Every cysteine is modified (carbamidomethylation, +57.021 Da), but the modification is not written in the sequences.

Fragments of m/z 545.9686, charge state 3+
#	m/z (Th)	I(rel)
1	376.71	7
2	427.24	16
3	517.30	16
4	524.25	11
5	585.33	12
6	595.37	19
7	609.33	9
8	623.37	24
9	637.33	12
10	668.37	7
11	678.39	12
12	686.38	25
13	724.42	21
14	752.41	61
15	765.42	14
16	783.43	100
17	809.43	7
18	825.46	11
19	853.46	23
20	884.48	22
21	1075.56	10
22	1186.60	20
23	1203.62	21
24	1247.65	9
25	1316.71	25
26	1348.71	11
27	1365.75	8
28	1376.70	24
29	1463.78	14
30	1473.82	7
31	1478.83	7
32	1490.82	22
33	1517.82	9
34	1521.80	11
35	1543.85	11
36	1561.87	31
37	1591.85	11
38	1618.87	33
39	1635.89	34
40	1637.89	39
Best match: GRVRPGETLLIHSGSG (30%)
Labelled peaks: y(8) = 783.43, y(9) = 884.48, b(6) = 623.37, b(7) = 752.41, b(7)²⁺ = 376.71, b(8) = 853.46, b(14) = 1473.82, y(8)-H2O = 765.42, a(6) = 595.37, a(7) = 724.42, a(8) = 825.46, prec = 1635.89

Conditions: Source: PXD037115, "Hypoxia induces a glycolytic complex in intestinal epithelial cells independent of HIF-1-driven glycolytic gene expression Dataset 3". organism=Homo sapiens. The study asks how hypoxia promotes glycolysis beyond HIF-1-driven transcription of glycolytic enzymes. Rate-limiting glycolytic enzymes were immunoprecipitated from Caco-2 intestinal epithelial cells kept in normoxia or hypoxia (1% O2), and their interactomes were analysed by mass spectrometry. The enzyme used for digestion was trypsin. Recorded on Q Exactive. The software merged each recognised isotope cluster into one peak at charge 1.